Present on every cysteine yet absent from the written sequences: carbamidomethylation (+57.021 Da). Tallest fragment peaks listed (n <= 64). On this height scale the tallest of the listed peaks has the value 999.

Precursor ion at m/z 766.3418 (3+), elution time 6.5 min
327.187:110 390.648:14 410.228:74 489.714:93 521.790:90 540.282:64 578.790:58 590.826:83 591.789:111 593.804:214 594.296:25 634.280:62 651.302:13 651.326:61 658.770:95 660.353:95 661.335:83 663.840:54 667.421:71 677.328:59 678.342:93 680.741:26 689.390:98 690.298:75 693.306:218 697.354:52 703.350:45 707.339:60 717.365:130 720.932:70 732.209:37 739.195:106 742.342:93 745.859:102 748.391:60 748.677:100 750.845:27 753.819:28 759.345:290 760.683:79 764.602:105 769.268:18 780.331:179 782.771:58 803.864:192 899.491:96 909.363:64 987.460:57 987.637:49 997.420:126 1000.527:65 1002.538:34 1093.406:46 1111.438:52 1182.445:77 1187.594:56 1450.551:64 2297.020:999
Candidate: KPIKDTESTDADSESEGDSTGK [90%]
PTMs: none | Chemical formula: C91H149N25O44 | Backbone bonds with an ion: 7 of 21 | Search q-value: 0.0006 | Organism: Mus musculus | Measured neutral mass: 2296.004 Da | Residues whose order the peaks leave open: K1-S8, D10-A11, E16-K22
Peak assignments: 489.714 y10-18^2, 593.804 b11^2, 651.326 b12^2, 693.306 y7, 750.845 b14-17^2, 759.345 b14^2, 760.683 parent-17^3, 780.331 y8, 899.491 b8, 909.363 y9, 1000.527 b9, 1111.438 y11, 2297.020 parent

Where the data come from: Origin (species): Mus musculus. Experimental condition: method: nanoLC-MS/MS, timsTOF Pro. The sample was digested using trypsin.